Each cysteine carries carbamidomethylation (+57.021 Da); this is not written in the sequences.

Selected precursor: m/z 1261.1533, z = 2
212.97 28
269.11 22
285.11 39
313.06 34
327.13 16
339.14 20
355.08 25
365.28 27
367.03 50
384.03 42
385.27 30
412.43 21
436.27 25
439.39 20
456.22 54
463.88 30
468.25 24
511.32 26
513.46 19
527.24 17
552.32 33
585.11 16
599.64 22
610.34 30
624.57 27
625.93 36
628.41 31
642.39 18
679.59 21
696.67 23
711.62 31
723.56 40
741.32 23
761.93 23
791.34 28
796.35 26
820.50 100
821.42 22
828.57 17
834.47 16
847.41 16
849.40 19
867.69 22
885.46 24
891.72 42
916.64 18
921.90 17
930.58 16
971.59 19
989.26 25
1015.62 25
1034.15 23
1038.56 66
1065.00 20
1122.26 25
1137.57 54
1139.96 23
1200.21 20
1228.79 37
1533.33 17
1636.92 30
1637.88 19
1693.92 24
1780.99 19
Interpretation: AAGLVDTLSGPGPFTVFAPTDAAFAK (prob. 99%)
Modifications: none; Molecular formula: C117H177N27O35; Calculated monoisotopic mass: 2520.2900 Da; Precursor mass error: +0.8 ppm; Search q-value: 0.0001; Residues the ladder does not order: A1-L4, P11-T15, P19-A22, F24-K26
Explained peaks:
- b4, 313.06
- y3, 365.28
- b5, 412.43
- y4, 436.27
- b6, 527.24
- b7-H2O, 610.34
- b7, 628.41
- y7 or b8-H2O, 723.56
- y8, 820.50
- y8 isotope, 821.42
- b9, 828.57
- y17++, 847.41
- b10, 885.46
- y9, 891.72
- y20-H2O++, 989.26
- y10, 1038.56
- y11, 1137.57
- y16, 1636.92
- y16 isotope, 1637.88
- y17, 1693.92
- y18, 1780.99

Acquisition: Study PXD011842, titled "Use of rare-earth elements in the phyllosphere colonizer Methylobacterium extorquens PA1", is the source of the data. Source organism: Methylorubrum extorquens PA1. Sample details: strain: PA1; material: bacterial cells. Peptides were produced with trypsin as the protease. Which instrument and fragmentation? Orbitrap Fusion and HCD. Fragment m/z values are accurate only to about 0.5.